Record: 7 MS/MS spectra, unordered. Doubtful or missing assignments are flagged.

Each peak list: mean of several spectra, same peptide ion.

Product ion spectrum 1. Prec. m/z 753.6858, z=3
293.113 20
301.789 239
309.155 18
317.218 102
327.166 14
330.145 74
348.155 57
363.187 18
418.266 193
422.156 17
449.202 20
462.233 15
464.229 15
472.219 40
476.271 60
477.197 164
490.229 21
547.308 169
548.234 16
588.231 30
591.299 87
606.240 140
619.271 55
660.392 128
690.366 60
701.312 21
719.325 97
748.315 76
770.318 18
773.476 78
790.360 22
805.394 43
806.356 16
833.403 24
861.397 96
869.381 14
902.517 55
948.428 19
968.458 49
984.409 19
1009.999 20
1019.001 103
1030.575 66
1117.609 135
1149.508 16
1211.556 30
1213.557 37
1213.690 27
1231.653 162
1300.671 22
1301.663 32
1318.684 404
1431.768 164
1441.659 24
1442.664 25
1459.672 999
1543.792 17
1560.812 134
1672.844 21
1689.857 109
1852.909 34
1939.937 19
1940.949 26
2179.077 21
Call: AAPSYEELS(ph)NSQELLETGIK [70%]; or AAPSYEELSNS(ph)QELLETGIK [25%]
Organism: Escherichia coli
Fragment assignments (first sequence): 418.266 [y4] | 547.308 [y5] | 477.197 [int PSYE] | 1231.653 [y11] | 606.240 [int PSYEE] | 1117.609 [y10] | 660.392 [y6] | 317.218 [y3] | 719.325 [int PSYEEL] | 861.397 [b8] | 773.476 [y7] | 748.315 [b7] | 330.145 [int NSQ] | 1030.575 [y9] | 348.155 [int PSY] | 619.271 [b6] | 902.517 [y8] | 472.219 [b5-H2O] | 1301.663 [y12-H3PO4 iso1] | 833.403 [a8] | 1300.671 [y12-H3PO4] | 490.229 [b5] | 1009.999 [y18-H3PO4++] | 309.155 [b4-H2O] | 422.156 [int YEE] | 462.233 [a5] | 327.166 [b4]

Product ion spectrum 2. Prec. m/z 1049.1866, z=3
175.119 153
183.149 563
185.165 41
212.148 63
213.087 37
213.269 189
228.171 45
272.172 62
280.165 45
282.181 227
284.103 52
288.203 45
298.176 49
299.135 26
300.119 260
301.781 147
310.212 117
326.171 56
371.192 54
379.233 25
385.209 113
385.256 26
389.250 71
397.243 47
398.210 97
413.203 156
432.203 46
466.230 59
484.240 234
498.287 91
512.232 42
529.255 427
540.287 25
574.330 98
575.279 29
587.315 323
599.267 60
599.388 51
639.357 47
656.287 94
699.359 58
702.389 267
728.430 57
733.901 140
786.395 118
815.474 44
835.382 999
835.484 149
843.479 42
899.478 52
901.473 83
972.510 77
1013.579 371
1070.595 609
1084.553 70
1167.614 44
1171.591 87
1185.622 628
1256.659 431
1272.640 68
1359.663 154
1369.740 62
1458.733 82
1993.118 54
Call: IEAGADALELGIPFS(ph)DPLADGPTIQNATLR [90%]
Share of listed intensity explained: 37% | Backbone bonds with an ion: 13 of 29 | Organism: Escherichia coli
Fragment assignments: 1185.622 [y11] | 1070.595 [y10] | 1256.659 [y12] | 1013.579 [y9] | 702.389 [y6] | 282.181 [int PLA] | 175.119 [y1] | 733.901 [y14++] | 574.330 [y5] | 498.287 [y9-H2O++] | 389.250 [y3] | 1369.740 [y13] | 326.171 [int DPL] | 371.192 [b4] | 288.203 [y2] | 815.474 [y7] | 1167.614 [y11-H2O]

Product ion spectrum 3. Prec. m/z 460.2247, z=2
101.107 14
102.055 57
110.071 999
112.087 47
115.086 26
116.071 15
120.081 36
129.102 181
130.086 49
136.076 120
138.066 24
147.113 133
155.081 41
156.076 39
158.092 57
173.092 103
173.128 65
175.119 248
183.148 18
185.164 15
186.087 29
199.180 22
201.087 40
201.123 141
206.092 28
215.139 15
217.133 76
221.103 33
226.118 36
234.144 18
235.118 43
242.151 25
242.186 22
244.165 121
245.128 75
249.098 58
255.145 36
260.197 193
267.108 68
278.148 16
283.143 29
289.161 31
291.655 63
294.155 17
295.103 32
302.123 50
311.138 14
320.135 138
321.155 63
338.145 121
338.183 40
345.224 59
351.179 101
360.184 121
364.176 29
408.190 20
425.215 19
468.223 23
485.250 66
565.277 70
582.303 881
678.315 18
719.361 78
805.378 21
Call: AEHPFYR [99%]
Share of listed intensity explained: 68% | Backbone bonds with an ion: 5 of 6 | Organism: Escherichia coli
Fragment assignments: 110.071 [imm. H] | 582.303 [y4] | 175.119 [y1] | 320.135 [b3-H2O] | 360.184 [y5++] | 338.145 [b3] | 136.076 [imm. Y] | 173.092 [a2] | 719.361 [y5] | 217.133 [int PF-CO] | 245.128 [int PF] | 565.277 [y4-NH3] | 267.108 [int EH] | 485.250 [y3] | 321.155 [y2-NH3] | 291.655 [y4++] | 249.098 [int EH-H2O] | 158.092 [y1-NH3] | 102.055 [imm. E] | 112.087 [imm. R-NH3] | 235.118 [int HP] | 201.087 [b2] | 338.183 [y2] | 120.081 [imm. F] | 283.143 [y4-NH3++] | 468.223 [y3-NH3] | 408.190 [int PFY] | 311.138 [int FY]

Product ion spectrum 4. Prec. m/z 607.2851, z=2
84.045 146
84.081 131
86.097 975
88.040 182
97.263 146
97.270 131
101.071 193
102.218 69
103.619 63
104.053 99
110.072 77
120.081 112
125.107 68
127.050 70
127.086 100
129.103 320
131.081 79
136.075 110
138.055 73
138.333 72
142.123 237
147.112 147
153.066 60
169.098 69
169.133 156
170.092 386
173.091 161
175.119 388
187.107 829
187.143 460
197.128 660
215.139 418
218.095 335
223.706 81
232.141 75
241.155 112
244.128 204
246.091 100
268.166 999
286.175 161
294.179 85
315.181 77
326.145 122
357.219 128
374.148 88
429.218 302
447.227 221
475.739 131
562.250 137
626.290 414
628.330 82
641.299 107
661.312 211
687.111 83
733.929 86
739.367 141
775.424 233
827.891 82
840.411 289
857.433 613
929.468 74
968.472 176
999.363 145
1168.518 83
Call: NMQTLY(ox)NTGR [99%]
Share of listed intensity explained: 32% | Backbone bonds with an ion: 7 of 9 | Organism: Escherichia coli
Fragment assignments: 86.097 [imm. L/I] | 626.290 [y5] | 175.119 [y1] | 218.095 [a2] | 429.218 [y4-H2O] | 840.411 [y7] | 447.227 [y4] | 101.071 [imm. Q] | 968.472 [y8] | 84.045 [imm. Q-NH3] | 739.367 [y6] | 475.739 [y8-H2O++] | 136.075 [imm. Y] | 246.091 [b2] | 104.053 [imm. M] | 374.148 [b3] | 315.181 [y3-H2O] | 232.141 [y2]

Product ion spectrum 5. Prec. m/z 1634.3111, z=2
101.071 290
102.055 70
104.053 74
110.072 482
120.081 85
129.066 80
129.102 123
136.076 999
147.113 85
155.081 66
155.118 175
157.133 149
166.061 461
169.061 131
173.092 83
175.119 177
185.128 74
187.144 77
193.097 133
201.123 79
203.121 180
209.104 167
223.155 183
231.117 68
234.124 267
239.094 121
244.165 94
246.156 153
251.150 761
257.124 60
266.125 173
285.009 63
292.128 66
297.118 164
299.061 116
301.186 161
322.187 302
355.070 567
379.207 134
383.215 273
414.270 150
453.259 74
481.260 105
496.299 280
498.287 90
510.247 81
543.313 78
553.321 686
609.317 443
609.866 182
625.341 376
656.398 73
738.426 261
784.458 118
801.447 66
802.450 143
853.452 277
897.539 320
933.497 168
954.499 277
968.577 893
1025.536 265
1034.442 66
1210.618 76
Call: FCLPNSRVM(ox)IHQPLGGYQGQATDIEIHAR [85%]
Share of listed intensity explained: 36% | Backbone bonds with an ion: 10 of 28 | Organism: Escherichia coli
Fragment assignments: 136.076 [imm. Y] | 110.072 [imm. H] | 625.341 [y5] | 322.187 [int IHA] | 101.071 [imm. Q] | 496.299 [y4] | 853.452 [y7] | 954.499 [y8] | 383.215 [y3] | 1025.536 [y9] | 738.426 [y6] | 175.119 [y1] | 246.156 [y2] | 379.207 [int IHQ] | 120.081 [imm. F] | 1210.618 [y11] | 104.053 [imm. M] | 102.055 [imm. E] | 257.124 [int GQA]

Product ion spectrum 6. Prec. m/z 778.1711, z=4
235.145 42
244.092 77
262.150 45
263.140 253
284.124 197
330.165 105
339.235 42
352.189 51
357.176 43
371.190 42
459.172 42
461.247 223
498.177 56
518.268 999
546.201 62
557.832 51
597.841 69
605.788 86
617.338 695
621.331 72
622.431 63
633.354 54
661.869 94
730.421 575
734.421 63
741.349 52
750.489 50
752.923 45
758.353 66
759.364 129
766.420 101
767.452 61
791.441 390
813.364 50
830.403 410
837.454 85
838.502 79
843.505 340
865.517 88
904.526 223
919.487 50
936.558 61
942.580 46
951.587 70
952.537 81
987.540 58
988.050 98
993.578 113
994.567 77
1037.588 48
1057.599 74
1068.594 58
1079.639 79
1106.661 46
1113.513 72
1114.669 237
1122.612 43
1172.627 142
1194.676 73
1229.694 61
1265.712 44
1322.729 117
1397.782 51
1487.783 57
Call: SIEPLKVALQ(deam)DAGLSVSDIDDVILVGGQTR [90%]
Share of listed intensity explained: 44% | Backbone bonds with an ion: 11 of 29 | Organism: Escherichia coli
Fragment assignments: 518.268 [y5] | 617.338 [y6] | 730.421 [y7] | 843.505 [y8] | 461.247 [y4] | 1172.627 [y11] | 330.165 [b3] | 838.502 [b8] | 244.092 [int DAG] | 1057.599 [y10] | 951.587 [b9] | 622.431 [int PLKVAL] | 942.580 [y9] | 357.176 [int DAGL] | 459.172 [int DIDD] | 339.235 [int PLK]

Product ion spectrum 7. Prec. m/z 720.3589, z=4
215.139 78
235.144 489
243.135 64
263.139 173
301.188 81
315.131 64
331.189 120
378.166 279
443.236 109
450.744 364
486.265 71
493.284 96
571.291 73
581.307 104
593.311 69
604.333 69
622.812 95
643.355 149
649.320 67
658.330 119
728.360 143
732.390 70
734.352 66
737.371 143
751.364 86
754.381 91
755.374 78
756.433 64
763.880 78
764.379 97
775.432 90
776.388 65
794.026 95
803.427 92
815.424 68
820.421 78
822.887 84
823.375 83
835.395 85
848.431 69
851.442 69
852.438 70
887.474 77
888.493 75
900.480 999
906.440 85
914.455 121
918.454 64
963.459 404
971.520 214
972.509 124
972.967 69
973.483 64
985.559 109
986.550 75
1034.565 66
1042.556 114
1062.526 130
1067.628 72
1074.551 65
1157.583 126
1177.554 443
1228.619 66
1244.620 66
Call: TQTGALIM(ox)IFDSADGA(me3)ADAAPAQAEEKK [90%]
Share of listed intensity explained: 28% | Backbone bonds with an ion: 8 of 27 | Organism: Escherichia coli
Fragment assignments: 900.480 [y8] | 450.744 [y8++] | 971.520 [y9] | 1157.583 [y11] | 972.509 [y9 iso1] | 1042.556 [y10] | 803.427 [y7] | 486.265 [y9++] | 732.390 [y6] | 604.333 [y5] | 1228.619 [y12]

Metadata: The sample comes from Escherichia coli. Note that fragmentation was by HCD.